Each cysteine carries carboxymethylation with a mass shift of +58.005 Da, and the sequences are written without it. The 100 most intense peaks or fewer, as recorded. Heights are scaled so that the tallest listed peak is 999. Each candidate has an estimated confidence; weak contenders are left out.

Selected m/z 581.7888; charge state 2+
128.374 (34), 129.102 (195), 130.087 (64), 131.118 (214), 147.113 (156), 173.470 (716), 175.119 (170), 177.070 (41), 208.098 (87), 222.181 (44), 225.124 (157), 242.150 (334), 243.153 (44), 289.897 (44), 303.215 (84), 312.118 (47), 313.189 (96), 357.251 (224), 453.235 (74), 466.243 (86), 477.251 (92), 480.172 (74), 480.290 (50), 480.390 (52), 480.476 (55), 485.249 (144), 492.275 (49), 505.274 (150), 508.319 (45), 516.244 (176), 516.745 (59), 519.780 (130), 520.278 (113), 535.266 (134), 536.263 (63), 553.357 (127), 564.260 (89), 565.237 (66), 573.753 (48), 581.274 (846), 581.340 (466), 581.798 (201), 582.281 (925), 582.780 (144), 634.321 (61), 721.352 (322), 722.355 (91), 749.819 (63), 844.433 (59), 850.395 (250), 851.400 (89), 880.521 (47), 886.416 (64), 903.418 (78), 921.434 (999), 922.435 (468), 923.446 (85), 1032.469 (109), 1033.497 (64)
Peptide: LQAESESAATR
Assignment confidence: 99%
Modifications: none
Calculated mass: 1161.5626 Da
Mass error: +0.4 ppm
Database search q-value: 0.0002
Taxon: Homo sapiens
Precursor neutral mass: 1161.563 Da
Order not fixed by the main ion series: L1-Q2, S7-T10
Marked peaks: y1 (175.119), b2-NH3 (225.124), b2 (242.150), b2 iso1 (243.153), b3 (313.189), y5 (505.274), y10-H2O²⁺ (516.244), y10-H2O²⁺ iso1 (516.745), y6 (634.321), y7 (721.352), y7 iso1 (722.355), y8 (850.395), y8 iso1 (851.400), y9-H2O (903.418), y9 (921.434), y9 iso1 (922.435), y9 iso2 (923.446), y10-NH3 (1032.469)

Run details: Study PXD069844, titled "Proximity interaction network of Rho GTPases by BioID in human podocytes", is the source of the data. This sample is of Homo sapiens origin. BioID proximity labelling in immortalized human podocytes with BirA-tagged RhoA, Rac1 and Cdc42 baits. Baits cover wild-type, nucleotide-free and constitutively active forms to map interactors of each nucleotide state. Sample conditions: material: immortalized podocytes, streptavidin pulldown; treatment: BioID bait Rac1; genotype: nucleotide-free mutant. Proteolysis: trypsin. Acquisition was done on Orbitrap Fusion.